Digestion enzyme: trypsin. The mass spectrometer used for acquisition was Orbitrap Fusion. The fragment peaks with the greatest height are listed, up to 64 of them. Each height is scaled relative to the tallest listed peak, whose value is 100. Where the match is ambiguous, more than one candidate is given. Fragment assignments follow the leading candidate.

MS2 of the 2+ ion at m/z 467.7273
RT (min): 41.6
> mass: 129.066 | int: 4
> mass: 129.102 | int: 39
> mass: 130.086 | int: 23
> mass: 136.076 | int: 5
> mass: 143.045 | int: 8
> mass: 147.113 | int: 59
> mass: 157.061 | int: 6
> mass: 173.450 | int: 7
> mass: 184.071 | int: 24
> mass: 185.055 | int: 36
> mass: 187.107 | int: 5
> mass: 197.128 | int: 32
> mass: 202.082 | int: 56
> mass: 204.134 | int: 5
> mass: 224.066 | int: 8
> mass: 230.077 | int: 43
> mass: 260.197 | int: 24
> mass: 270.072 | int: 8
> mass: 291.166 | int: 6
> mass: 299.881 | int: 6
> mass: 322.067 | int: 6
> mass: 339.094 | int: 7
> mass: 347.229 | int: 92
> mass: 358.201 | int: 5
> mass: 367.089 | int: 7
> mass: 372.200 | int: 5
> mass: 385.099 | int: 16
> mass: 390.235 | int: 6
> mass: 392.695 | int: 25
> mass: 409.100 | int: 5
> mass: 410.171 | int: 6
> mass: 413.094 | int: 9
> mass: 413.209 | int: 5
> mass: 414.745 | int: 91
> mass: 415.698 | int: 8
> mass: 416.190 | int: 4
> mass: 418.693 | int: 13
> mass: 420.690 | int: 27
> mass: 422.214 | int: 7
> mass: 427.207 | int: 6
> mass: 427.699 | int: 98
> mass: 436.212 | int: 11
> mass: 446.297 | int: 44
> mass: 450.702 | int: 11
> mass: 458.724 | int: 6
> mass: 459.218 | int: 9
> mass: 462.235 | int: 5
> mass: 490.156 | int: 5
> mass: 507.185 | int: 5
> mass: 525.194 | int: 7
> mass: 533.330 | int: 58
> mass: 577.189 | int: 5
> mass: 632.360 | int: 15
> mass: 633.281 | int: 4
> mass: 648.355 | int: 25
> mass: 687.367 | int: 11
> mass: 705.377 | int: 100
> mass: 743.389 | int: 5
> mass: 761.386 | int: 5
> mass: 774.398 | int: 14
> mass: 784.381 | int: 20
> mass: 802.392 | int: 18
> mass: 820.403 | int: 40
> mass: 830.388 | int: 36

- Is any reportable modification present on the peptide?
  Yes: formylation on S2.

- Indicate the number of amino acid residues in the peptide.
  9 residues long.

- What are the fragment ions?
  129.102 y1-H2O
130.086 y1-NH3
147.113 y1
187.107 internal SV
202.082 a2
230.077 b2
260.197 y2
270.072 b3-NH3
347.229 y3
385.099 b4-NH3
446.297 y4
458.724 precursor-H2O^2+
459.218 precursor-NH3^2+
533.330 y5
648.355 y6
687.367 y7-H2O
705.377 y7
802.392 y8-H2O
820.403 y8

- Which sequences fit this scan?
  NS(fo)GDSVSLK (confidence 0.85); anything else (confidence 0.15)

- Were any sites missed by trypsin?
  No missed sites.

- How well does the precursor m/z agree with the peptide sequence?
  Calculated m/z: 467.7274; error: -0.3 ppm.